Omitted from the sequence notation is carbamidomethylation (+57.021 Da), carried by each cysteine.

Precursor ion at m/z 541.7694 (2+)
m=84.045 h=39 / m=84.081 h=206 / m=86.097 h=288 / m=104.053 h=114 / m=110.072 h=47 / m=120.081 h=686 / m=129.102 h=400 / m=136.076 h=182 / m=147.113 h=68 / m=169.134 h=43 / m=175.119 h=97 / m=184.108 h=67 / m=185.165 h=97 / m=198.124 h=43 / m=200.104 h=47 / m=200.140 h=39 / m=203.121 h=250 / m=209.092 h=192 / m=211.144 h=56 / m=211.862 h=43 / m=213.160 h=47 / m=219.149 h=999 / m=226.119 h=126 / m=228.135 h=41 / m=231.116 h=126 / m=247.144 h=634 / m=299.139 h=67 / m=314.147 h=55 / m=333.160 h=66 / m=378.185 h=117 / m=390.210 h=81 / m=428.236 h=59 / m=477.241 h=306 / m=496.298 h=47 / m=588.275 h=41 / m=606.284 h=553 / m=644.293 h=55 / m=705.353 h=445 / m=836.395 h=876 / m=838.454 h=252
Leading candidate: FVMVESGASR (firm, 99%)
Modified residues: none
Formula: C46H75N13O15S
Monoisotopic mass: 1081.5226 Da
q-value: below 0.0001
Observed mass: 1081.524 Da
Assigned peaks: imm(E-H2O) (84.045) | imm(M) (104.053) | imm(F) (120.081) | y1 (175.119) | int. VM-CO (203.121) | a2 (219.149) | int. VM (231.116) | b2 (247.144) | b3 (378.185) | y4 (390.210) | y5 (477.241) | y7 (705.353) | y8 (836.395)

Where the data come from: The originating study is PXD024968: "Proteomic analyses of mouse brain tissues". The specimen is from Mus musculus. The proteins had been digested by trypsin. The instrument in this experiment was Q Exactive HF; ions were fragmented by HCD.